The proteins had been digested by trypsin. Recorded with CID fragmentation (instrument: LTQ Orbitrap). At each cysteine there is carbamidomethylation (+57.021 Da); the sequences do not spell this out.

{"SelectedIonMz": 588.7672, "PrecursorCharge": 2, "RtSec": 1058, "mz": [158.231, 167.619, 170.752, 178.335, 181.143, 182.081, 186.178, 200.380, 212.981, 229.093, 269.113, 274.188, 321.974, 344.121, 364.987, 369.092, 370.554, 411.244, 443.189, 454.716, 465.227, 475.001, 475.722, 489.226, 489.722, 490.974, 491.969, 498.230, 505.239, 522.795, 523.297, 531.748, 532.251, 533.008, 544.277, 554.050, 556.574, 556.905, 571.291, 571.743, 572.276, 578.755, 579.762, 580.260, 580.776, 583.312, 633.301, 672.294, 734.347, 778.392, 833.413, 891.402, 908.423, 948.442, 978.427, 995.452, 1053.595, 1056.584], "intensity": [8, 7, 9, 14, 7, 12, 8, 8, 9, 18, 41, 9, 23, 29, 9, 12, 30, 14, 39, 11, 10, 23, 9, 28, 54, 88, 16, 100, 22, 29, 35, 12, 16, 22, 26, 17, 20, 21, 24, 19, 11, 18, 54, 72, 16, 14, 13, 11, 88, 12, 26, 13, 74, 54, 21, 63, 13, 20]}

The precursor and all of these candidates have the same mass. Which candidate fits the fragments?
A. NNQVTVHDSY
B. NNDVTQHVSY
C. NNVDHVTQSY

Candidate B. Match counts for b and y ions: 9 for A, 16 for B and 11 for C.

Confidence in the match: 99%
Identified fragments:
  182.081 y1+ +Y
  269.113 y2+ +S
  505.239 y4+ +HV
  633.301 y5+ +Q
  734.347 y6+ +T
  833.413 y7+ +V
  948.442 y8+ +D
  531.748 y9++ +N
  229.093 b2+ +NN
  344.121 b3+ +D
  443.189 b4+ +V
  672.294 b6+ +TQ
  908.423 b8+ +HV
  454.716 b8++
  995.452 b9+ +S
  498.230 b9++
  891.402 b8-NH3+
  978.427 b9-NH3+
  489.226 b9-H2O++
  489.722 b9-NH3++
  579.762 prec-H2O++
  580.260 prec-NH3++
  532.251 y9++ M+1